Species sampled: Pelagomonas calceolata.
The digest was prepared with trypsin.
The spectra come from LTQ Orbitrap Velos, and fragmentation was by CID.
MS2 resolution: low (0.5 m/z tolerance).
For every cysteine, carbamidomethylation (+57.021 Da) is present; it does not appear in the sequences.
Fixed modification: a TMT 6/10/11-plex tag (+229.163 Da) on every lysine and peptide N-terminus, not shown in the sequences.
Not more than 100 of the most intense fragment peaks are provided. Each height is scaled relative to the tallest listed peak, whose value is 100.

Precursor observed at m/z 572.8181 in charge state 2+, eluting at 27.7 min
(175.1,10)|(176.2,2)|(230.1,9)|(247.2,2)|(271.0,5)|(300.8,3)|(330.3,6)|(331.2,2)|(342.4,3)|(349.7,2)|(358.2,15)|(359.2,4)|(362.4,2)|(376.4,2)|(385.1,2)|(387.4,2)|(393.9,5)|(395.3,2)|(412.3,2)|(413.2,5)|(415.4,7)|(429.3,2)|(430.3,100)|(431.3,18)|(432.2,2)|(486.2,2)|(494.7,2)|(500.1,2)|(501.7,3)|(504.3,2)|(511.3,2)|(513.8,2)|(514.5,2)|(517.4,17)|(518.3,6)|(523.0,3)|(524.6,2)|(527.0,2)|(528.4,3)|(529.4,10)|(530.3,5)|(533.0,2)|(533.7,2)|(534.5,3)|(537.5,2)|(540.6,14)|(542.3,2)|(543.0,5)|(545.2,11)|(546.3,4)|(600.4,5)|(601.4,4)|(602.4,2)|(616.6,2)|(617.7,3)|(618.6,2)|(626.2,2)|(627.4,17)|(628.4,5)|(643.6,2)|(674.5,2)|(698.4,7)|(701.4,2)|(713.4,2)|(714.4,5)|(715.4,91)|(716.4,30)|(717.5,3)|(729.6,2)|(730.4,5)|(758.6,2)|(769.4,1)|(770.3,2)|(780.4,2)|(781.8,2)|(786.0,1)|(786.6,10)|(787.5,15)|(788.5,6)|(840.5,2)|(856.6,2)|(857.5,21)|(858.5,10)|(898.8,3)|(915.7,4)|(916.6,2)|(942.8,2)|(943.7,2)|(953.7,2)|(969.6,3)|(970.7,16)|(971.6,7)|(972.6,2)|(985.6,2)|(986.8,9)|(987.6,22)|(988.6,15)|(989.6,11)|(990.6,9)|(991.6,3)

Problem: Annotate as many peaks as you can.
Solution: y4 430.3, b5 715.4, b5 M+1 716.4, b7 857.5, y4 M+1 431.3, b8 970.7, y8 787.5, b1 358.2, y5 545.2, b6 786.6, y1 175.1, b3 529.4, b7 M+1 858.5, b5-NH3 698.4, b2 415.4, b8 M+1 971.6, y8 M+1 788.5, a1 330.3, b4 600.4, y7 730.4, y4-NH3 413.2, y5 M+1 546.3, y5-NH3 528.4, b7-NH3 840.5

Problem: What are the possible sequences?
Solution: QGNADAALR (prob. 0.99)

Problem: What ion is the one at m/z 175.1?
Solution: m/z 175.1 is due to y1, that is, the last residue (R), charge 1+.

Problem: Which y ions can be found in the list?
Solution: y1, y4, y5, y7 and y8.

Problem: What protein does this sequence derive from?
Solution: Sel1 repeat family protein (PCAL00307_LOCUS8648, A0A7S4E6G5), residues 33 to 41.